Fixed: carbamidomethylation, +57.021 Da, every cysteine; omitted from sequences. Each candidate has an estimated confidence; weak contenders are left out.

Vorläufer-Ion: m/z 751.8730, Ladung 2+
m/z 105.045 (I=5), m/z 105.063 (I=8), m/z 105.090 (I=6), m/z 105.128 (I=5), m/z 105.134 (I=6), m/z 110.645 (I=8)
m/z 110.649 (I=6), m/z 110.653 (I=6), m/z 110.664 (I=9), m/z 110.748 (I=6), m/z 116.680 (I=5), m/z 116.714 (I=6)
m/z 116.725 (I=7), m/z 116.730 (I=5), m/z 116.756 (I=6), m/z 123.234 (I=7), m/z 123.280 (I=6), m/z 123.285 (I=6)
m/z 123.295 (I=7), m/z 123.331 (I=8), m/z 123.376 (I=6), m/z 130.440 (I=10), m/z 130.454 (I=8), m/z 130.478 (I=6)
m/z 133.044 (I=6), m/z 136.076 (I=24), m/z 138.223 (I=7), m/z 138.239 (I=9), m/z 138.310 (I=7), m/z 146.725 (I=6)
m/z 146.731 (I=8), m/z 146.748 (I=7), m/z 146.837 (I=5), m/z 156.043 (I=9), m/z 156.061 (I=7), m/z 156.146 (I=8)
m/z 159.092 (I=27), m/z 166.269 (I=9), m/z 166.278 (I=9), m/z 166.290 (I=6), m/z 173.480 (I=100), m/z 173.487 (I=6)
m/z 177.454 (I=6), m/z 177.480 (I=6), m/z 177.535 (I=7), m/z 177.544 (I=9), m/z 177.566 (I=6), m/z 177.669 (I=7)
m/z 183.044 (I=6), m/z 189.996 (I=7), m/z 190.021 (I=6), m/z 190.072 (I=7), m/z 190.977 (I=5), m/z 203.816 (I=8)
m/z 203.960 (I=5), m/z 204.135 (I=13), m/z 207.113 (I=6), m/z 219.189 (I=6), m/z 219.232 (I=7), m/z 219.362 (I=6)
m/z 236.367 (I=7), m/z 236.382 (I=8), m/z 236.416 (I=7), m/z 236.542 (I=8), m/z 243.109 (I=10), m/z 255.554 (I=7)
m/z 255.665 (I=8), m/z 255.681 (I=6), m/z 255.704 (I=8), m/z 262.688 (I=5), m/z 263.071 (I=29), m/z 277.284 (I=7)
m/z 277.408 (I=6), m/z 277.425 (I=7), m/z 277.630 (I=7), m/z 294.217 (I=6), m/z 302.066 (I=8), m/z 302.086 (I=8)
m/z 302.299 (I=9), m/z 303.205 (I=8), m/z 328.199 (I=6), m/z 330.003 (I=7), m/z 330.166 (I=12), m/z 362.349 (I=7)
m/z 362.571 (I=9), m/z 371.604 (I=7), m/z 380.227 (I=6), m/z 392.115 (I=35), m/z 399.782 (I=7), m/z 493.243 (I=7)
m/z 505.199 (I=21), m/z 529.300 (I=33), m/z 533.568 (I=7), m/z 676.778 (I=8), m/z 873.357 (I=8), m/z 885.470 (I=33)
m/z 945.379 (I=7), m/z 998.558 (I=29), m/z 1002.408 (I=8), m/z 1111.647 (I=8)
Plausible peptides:
1) M(+15.99)DELLLQDPEVGK (prob. 99%)
Mods: oxidation on M1
Molecular formula: C64H107N15O24S
Calculated monoisotopic mass: 1501.7334 Da
Precursor error: -1.3 ppm
Intensity explained: 21%
Cleavages seen: 7 of 12
Source protein: Serine hydroxymethyltransferase (glyA, Q72CT0)
Protein positions: 1-13
Species: Nitratidesulfovibrio vulgaris
Residues whose order the peaks leave open: M1-D2, L6-D8, P9-E10, G12-K13
Interpreted peaks: y2+ = 204.135 | b2+ = 263.071 | y3+ = 303.205 | b3+ = 392.115 | b4+ = 505.199 | y5+ = 529.300 | y8+ = 885.470 | y9+ = 998.558 | y10+ = 1111.647

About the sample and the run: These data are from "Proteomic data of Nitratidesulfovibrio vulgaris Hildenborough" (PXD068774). Organism of origin: Nitratidesulfovibrio vulgaris str. Hildenborough. Cell pellets freeze-thaw lysed, deoxycholate, DTT/IAA, in-solution trypsin digestion, BSA spike, C18 ziptip desalting; nanoLC C18 120-min gradient, Orbitrap Fusion positive mode, CID MS2 in ion trap, label-free. Conditions of this sample: strain: Hildenborough DSM 644; material: whole cell pellet; treatment: no sulfamethoxazole; dose: 0 µM; medium: hydrogen, acetate, sulfate; time: day 31, late stationary phase; extract: tryptic digest of crude extract. Digestion of the proteins employed trypsin. The fragmentation method was HCD, and the measurements were made on Orbitrap Fusion.